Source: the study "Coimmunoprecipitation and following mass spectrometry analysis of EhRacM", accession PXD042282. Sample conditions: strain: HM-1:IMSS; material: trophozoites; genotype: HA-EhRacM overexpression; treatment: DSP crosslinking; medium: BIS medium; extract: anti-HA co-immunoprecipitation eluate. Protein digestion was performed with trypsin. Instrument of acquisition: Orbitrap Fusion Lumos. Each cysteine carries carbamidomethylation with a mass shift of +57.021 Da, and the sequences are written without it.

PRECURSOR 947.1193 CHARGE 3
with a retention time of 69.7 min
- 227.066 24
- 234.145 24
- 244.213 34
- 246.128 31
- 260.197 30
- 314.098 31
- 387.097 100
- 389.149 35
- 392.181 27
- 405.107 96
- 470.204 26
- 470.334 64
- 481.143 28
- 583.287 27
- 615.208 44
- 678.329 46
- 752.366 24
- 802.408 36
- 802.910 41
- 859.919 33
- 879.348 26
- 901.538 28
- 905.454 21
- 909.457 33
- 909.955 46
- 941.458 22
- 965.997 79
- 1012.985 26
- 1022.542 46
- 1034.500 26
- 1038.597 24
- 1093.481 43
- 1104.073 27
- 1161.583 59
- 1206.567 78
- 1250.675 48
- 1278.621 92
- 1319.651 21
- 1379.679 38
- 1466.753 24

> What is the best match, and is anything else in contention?
EDCIDYIIVDHSEPDHSGSLSPILK, 99%

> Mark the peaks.
b(2)-18 227.066, y(2) 260.197, b(3)-18 387.097, int. DCI 389.149, int. IDY 392.181, b(3) 405.107, y(4) 470.334, b(5)-18 615.208, y(15)^2+ 802.408, y(15)^2+ isotope 802.910, y(16)^2+ 859.919, y(9) 901.538, y(17)^2+ 909.457, y(17)^2+ isotope 909.955, y(18)^2+ 965.997, y(19)^2+ 1022.542, y(10) 1038.597, y(20)^2+ 1104.073, y(21)^2+ 1161.583, y(12) 1250.675, y(14) 1466.753

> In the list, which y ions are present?
y2, y4, y9, y10, y12, y14, y15, y16, y17, y18, y19, y20 and y21.